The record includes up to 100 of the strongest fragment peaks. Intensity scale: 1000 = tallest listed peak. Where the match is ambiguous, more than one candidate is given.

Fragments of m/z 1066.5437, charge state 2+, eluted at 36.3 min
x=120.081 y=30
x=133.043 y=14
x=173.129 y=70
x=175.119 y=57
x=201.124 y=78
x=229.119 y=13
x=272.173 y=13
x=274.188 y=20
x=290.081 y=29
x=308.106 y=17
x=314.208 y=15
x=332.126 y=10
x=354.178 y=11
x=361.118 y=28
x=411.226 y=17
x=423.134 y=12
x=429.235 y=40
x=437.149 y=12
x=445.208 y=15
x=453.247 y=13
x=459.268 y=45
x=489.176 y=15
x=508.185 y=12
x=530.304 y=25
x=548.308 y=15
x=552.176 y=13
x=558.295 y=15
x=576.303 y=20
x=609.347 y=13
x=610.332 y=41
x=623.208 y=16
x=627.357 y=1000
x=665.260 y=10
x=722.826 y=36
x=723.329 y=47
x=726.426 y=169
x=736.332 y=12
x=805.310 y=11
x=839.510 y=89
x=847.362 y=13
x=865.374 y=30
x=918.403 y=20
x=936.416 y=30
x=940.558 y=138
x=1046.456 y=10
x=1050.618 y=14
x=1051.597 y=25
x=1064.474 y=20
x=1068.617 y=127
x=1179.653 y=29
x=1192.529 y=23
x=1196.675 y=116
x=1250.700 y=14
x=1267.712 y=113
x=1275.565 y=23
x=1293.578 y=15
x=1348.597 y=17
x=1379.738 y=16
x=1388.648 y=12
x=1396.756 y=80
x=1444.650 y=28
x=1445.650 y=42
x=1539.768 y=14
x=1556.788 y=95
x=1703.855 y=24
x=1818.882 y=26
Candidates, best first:
* SLLDFC(cam)EAQQTLVPAGQVR	near certain, 99%
Chemical formula: C92H150N26O30S
Bonds covered: 16 of 18
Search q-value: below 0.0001
Source protein: 3'-5' exoribonuclease HELZ2 (HELZ2, Q9BYK8)
Location: 2869-2887
Neutral mass: 2131.073 Da
Residues the ladder does not order: S1-L2, G16-Q17
Peak annotations: 627.357 -> y(6); 726.426 -> y(7); 940.558 -> y(9); 1068.617 -> y(10); 1196.675 -> y(11); 1267.712 -> y(12); 1556.788 -> y(14); 839.510 -> y(8); 1396.756 -> y(13); 201.124 -> b(2); 173.129 -> a(2); 175.119 -> y(1); 459.268 -> y(4); 610.332 -> y(6)-NH3; 429.235 -> b(4); 936.416 -> b(8); 865.374 -> b(7); 120.081 -> imm. F; 1179.653 -> y(11)-NH3; 290.081 -> internal C(cam)E; 361.118 -> internal C(cam)EA; 1818.882 -> y(16); 530.304 -> y(5); 1051.597 -> y(10)-NH3; 1703.855 -> y(15); 1275.565 -> b(11)-H2O; 1192.529 -> b(10); 1064.474 -> b(9); 576.303 -> b(5); 918.403 -> b(8)-H2O; 274.188 -> y(2); 411.226 -> b(4)-H2O; 308.106 -> internal FC(cam); 1379.738 -> y(13)-NH3; 548.308 -> a(5); 558.295 -> b(5)-H2O; 1293.578 -> b(11); 314.208 -> b(3); 489.176 -> internal C(cam)EAQ; 133.043 -> imm. C(cam); 1539.768 -> y(14)-NH3; 453.247 -> internal PAGQV; 847.362 -> b(7)-H2O; 552.176 -> internal DFC(cam)E; 229.119 -> internal LD; 1388.648 -> b(12)-H2O; 508.185 -> internal FC(cam)EA; 736.332 -> b(6); 423.134 -> internal DFC(cam); 437.149 -> internal FC(cam)E; 354.178 -> internal PAGQ; 1046.456 -> b(9)-H2O

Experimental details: The origin of the sample is Homo sapiens. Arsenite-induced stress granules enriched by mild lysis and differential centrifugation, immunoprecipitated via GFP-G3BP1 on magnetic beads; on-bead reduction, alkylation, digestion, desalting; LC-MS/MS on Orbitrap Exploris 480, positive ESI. Recorded for this sample: material: stress granule immunoprecipitate; genotype: FUS P525L; treatment: anti-GFP pull-down (GFP-G3BP1); stress: sodium arsenite 0.5 mM. Proteolytic enzyme: trypsin. Setup: Orbitrap Exploris 480, HCD.